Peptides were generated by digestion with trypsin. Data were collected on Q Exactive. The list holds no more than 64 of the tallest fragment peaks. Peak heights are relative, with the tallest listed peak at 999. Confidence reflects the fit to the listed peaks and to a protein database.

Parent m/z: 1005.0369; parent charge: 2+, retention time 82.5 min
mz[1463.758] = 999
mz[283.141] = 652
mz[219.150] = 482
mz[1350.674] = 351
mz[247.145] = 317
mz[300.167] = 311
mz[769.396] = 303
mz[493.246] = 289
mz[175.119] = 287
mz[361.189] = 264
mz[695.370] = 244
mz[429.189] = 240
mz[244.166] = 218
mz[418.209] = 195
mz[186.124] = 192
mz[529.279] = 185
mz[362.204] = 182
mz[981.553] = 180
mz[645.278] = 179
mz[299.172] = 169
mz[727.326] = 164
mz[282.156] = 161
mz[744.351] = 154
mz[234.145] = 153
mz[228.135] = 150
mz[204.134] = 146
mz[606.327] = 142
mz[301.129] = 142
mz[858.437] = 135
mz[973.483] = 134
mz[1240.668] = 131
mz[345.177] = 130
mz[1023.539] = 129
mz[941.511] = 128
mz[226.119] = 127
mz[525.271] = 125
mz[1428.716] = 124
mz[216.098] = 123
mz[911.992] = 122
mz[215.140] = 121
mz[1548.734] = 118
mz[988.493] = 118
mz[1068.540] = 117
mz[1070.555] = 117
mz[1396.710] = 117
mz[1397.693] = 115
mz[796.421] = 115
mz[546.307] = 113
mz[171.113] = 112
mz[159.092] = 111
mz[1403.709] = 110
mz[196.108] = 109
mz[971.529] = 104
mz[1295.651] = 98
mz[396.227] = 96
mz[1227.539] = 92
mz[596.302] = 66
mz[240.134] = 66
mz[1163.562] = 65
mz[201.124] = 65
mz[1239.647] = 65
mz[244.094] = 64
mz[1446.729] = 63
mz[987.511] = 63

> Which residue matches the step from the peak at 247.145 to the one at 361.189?
gap=114.044; residue=asparagine (N); residue mass=114.043

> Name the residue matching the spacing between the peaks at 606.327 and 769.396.
The gap is 163.069, which matches tyrosine (Y), residue mass 163.063.

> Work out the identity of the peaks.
{"234.145": "y_2 +SK", "362.204": "y_3 +Q", "493.246": "y_4 +M", "606.327": "y_5 +I", "769.396": "y_6 +Y", "1068.540": "y_9 +EAV", "1463.758": "y_13", "796.421": "y_14 2+ +K", "247.145": "b_2 +FV", "361.189": "b_3 +N", "418.209": "b_4 +G", "546.307": "b_5 +K", "941.511": "b_9", "1070.555": "b_10 +E", "1240.668": "b_12 +AV", "345.177": "y_3-NH3", "1446.729": "y_13-NH3", "529.279": "b_5-NH3", "219.150": "a_2", "171.113": "int GI", "186.124": "int GK", "216.098": "int QS", "226.119": "int PQ", "283.141": "int PQG", "299.172": "int QGI", "300.167": "int NGK", "396.227": "int PQGI", "525.271": "int PQGIE", "596.302": "int PQGIEA"}

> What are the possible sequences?
FVNGKPQGIEAVYIMQSK - firm

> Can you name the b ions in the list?
b2, b3, b4, b5, b9, b10 and b12.

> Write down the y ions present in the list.
y2, y3, y4, y5, y6, y9, y13 and y14.

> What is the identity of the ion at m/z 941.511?
m/z 941.511 corresponds to b_9, i.e. the first 9 residues (FVNGKPQGI), charge 1+.

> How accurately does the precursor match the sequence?
That is an error of +7.0 ppm, since the calculated m/z is 1005.0299.